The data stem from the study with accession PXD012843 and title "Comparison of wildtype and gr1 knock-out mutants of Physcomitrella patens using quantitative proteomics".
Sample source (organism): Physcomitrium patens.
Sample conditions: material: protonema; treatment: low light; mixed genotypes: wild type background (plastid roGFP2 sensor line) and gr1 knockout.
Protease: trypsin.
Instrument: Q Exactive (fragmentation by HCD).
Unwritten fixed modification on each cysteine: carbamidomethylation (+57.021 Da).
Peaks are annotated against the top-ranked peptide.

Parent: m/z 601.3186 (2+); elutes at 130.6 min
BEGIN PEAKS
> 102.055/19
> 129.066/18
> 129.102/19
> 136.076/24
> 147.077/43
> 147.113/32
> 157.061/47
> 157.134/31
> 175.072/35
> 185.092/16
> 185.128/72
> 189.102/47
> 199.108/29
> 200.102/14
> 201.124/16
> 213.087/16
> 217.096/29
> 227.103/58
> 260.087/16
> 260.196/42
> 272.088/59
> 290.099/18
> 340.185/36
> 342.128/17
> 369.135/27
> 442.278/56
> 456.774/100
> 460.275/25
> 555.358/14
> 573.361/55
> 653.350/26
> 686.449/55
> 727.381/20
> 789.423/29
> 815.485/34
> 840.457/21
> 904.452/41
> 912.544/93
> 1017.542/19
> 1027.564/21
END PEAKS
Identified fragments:
147.113 → y1 +K
260.196 → y2 +L
460.275 → y4 +AE
573.361 → y5 +L
686.449 → y6 +I
815.485 → y7 +E
912.544 → y8 +P
456.774 → y8++
1027.564 → y9 +D
175.072 → b2 +SS
290.099 → b3 +D
129.102 → y1-H2O
555.358 → y5-H2O
157.061 → b2-H2O
272.088 → b3-H2O
369.135 → b4-H2O
147.077 → a2
157.134 → internal LA-CO
185.092 → internal DP-CO
185.128 → internal LA
199.108 → internal PE-CO
213.087 → internal DP
227.103 → internal PE
340.185 → internal PEI
342.128 → internal DPE
653.350 → internal PEILAE
102.055 → immonium E
Assignment: SSDPEILAELK
Est. probability: 99%
Runners-up: none found
Chemical formula: C52H88N12O20 | Monoisotopic mass: 1200.6238 Da | Error: -0.9 ppm | Explained intensity: 75% | From protein: Chlorophyll a-b binding protein, chloroplastic (LOC112282490, A0A2K1KKR9) | Organism: Physcomitrium patens | Measured neutral mass: 1200.623 Da | Cleavage: one end was not made by the enzyme | Residues whose order the peaks leave open: A8-E9